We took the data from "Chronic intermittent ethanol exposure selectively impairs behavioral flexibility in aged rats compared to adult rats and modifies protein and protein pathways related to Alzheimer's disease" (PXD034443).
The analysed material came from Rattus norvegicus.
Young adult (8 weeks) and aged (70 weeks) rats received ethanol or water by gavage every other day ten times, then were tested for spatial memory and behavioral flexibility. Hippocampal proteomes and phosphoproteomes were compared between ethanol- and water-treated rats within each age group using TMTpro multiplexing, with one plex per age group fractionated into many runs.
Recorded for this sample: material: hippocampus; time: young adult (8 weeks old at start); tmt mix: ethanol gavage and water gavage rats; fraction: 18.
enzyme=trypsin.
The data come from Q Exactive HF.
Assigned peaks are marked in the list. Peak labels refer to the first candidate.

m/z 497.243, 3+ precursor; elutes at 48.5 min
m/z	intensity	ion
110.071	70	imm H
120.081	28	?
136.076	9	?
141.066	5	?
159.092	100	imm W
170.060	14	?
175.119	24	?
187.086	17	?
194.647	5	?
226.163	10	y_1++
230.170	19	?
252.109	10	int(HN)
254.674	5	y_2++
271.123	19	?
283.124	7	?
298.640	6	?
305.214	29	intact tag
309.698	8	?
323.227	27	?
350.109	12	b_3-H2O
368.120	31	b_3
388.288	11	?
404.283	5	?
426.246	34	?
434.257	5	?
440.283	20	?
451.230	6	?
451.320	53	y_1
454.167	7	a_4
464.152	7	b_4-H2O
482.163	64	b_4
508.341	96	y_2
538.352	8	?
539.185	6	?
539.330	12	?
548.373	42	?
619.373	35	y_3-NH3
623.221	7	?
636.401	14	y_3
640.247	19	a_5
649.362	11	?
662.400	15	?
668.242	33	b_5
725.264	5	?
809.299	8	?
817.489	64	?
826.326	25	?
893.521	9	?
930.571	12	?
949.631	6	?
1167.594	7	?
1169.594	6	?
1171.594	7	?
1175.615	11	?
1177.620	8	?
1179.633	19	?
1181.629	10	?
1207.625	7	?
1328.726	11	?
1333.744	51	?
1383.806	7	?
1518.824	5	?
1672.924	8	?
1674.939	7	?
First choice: DDHNWWQGK(tmtpro)
Assignment confidence: 99%
Modifications: a TMTpro tag on K9; Elemental formula: C61[13C]7H93N17[15N]2O19; Intensity explained: 47%; Cleavages seen: 6 of 8; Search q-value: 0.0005; From protein: Peripheral plasma membrane protein CASK (Cask, Q62915); Protein positions: 640-648; Organism: Rattus norvegicus; Measured neutral mass: 1488.707 Da; Residues the ladder does not order: D1-H3